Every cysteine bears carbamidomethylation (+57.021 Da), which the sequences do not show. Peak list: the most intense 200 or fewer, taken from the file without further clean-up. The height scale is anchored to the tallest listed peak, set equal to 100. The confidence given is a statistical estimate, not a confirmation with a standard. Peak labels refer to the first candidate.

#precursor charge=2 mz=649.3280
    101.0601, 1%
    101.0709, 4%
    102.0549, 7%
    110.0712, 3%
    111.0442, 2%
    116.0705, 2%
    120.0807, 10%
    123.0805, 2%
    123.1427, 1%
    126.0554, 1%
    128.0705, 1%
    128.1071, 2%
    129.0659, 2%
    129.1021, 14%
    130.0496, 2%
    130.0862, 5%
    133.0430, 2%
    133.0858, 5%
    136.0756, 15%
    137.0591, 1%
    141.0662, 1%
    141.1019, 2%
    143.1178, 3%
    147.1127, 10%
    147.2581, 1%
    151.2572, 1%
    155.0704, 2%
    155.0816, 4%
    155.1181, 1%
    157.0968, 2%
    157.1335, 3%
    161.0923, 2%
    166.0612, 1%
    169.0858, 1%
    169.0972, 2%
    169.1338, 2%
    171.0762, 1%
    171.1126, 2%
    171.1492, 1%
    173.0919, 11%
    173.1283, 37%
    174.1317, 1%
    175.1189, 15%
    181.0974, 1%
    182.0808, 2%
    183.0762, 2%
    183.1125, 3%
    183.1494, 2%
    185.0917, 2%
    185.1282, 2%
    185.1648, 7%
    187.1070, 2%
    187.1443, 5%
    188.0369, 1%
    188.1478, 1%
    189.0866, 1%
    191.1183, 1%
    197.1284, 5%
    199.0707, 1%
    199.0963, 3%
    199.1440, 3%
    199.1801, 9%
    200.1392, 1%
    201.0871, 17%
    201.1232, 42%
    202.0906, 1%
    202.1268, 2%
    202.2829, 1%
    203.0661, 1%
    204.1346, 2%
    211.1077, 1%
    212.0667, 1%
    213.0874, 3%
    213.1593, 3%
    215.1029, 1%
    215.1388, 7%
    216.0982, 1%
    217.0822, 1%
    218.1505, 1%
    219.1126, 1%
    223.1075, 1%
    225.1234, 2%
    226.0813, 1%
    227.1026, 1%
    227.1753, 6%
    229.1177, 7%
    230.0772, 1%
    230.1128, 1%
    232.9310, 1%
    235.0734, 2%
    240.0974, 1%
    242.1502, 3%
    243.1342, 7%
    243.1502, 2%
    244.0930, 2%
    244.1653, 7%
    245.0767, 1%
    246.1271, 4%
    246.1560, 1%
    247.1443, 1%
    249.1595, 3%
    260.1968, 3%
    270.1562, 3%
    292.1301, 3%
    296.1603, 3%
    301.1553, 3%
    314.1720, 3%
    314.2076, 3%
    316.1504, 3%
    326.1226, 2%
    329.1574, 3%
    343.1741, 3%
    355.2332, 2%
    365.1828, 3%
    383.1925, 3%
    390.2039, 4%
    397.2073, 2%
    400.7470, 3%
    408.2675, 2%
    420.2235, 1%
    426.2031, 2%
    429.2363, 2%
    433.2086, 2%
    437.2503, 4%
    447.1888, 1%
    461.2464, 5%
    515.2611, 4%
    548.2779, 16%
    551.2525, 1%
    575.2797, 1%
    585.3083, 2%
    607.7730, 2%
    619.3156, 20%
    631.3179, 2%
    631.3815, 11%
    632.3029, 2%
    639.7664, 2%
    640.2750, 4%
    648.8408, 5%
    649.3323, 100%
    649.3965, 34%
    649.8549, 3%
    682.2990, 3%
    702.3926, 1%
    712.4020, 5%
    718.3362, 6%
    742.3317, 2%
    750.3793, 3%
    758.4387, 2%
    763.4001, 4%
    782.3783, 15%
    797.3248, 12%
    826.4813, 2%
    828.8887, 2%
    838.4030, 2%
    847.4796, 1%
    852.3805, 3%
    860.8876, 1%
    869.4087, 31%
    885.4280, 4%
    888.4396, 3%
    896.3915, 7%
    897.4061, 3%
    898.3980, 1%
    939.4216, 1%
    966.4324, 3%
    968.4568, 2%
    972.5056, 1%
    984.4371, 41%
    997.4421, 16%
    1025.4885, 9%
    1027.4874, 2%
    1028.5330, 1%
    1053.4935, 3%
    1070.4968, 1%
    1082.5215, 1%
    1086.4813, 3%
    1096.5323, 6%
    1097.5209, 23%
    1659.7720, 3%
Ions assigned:
- y1 +R, 175.1189
- y4 +GTQ, 461.2464
- y5 +S, 548.2779
- y6 +A, 619.3156
- y7 +Y, 782.3783
- y8 +S, 869.4087
- y9 +D, 984.4371
- y10 +L, 1097.5209
- b2 +SL, 201.1232
- b3 +L, 314.2076
- b4 +D, 429.2363
- y6-H2O 2+, 301.1553
- y8-NH3, 852.3805
- y8-H2O 2+, 426.2031
- y9-H2O, 966.4324
- b2-H2O, 183.1125
- a2, 173.1283
- int LL-CO, 199.1801
- int DS, 203.0661
- int ASG, 216.0982
- int LL, 227.1753
- int LD, 229.1177
- int TQ, 230.1128
- int LDS, 316.1504
- imm(Q), 101.0709
- imm(Y), 136.0756
- a2 isotope, 174.1317
- b2 isotope, 202.1268
Likeliest peptide: SLLDSYASGTQR
Assignment confidence: good, 90%
Calculated mass: 1296.6310 Da
Error: +8.0 ppm
Backbone bonds with an ion: 8 of 11
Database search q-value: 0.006
Measured neutral mass: 1296.641 Da
Residues the ladder does not order: S1-L2, G9-Q11

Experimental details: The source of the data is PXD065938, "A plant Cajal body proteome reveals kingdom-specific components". The sample was prepared from Nicotiana benthamiana. Recorded for this sample: material: leaf nuclear fractions and isolated Cajal bodies; extract: fluorescence-activated sorted nuclei and particles, crosslink reversed; method: label-free, Orbitrap Exploris 480, top20 HCD; pooled peak list. enzyme=trypsin. Note that fragments of known charge are reported as if singly charged.